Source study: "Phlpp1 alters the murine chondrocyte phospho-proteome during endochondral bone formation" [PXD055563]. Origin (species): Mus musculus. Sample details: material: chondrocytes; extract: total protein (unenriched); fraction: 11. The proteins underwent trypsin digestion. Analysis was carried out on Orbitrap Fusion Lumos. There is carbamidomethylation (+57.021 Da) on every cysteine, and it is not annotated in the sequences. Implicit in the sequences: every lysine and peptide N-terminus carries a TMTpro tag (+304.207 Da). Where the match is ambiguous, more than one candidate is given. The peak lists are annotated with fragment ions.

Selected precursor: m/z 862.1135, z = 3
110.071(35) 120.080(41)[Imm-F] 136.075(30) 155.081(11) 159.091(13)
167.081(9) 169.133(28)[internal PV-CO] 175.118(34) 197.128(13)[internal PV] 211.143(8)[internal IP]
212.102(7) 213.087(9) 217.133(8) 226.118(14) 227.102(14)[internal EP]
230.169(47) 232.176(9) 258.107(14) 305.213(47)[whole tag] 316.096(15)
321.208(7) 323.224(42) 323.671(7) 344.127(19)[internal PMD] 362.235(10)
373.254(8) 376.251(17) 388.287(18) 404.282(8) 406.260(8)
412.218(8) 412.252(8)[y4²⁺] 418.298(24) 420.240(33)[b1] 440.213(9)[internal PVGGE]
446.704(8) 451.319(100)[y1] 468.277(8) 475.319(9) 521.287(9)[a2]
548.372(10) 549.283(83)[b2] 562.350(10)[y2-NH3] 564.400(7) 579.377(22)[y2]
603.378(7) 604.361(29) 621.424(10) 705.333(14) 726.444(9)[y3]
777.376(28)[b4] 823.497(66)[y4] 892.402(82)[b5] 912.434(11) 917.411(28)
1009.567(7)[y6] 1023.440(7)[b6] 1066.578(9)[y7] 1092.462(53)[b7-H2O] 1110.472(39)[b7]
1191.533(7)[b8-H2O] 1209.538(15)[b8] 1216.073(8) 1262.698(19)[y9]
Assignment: DEPMDMSVIPVGGEPFQK, 99%
Modified residues: only the fixed ones | Calculated mass: 2583.3210 Da | Intensity explained: 58% | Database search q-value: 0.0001